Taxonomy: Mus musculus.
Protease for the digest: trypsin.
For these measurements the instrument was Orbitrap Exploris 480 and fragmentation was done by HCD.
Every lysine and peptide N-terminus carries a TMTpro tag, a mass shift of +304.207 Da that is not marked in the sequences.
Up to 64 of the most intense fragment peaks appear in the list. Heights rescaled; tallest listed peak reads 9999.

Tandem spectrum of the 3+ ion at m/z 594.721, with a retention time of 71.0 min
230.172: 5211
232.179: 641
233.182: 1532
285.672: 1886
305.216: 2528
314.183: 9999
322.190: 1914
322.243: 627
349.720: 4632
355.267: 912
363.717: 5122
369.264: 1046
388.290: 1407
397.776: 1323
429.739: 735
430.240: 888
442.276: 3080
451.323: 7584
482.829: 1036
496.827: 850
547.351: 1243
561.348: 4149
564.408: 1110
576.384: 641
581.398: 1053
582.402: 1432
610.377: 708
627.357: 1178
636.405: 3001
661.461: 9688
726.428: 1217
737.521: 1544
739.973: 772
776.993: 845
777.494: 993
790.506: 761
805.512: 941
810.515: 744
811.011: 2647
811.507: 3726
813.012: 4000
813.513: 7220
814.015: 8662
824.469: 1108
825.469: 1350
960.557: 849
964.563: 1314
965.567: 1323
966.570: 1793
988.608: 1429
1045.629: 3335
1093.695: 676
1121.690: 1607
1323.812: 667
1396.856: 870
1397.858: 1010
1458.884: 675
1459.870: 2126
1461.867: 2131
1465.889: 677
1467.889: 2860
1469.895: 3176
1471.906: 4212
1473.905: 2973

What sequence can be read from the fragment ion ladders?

Given a precursor m/z of 594.721 and a charge of 3+, the neutral mass equals 1781.141 Da.

y ladder (C-terminus first), start = water + proton (19.018):
y1 451.323: +432.305 = K(+304.21)
y2 564.408: +113.085 = L/I
y3 661.461: +97.053 = P
y4 790.506: +129.045 = E
y6 988.608: +198.102 = possibly P + T
y7 1045.629: +57.021 = G
The last y ion falls 736.52 short of MH+, which corresponds to K(+304.21) with the terminal +304.21

For the b series, read from the N-terminus and start from a proton (1.007):
b1 737.521: +736.514 = K(+304.21) with the terminal +304.21
b 1121.690: +384.169 = residues not identified by this step
MH+ less water exceeds the last b ion by 642.45, corresponding to residues not identified by this step

These steps get as far as KG[gap 198.102]EPLK, leaving the gaps open. I and L are not distinguished.

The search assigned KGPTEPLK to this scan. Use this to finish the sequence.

PT weighs 198.100, for the gap of 198.102.
Peptide mass: 1781.123 Da (calculated).

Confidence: 99%
Identified fragments:
  661.461 y3+
  451.323 y1+
  561.348 b5++
  1045.629 y7+
  305.216 intact tag
  1121.690 b5+
  737.521 b1+
  988.608 y6+
  397.776 b2++
  564.408 y2+
  369.264 b1++
  496.827 b4++
  790.506 y4+
  1093.695 a5+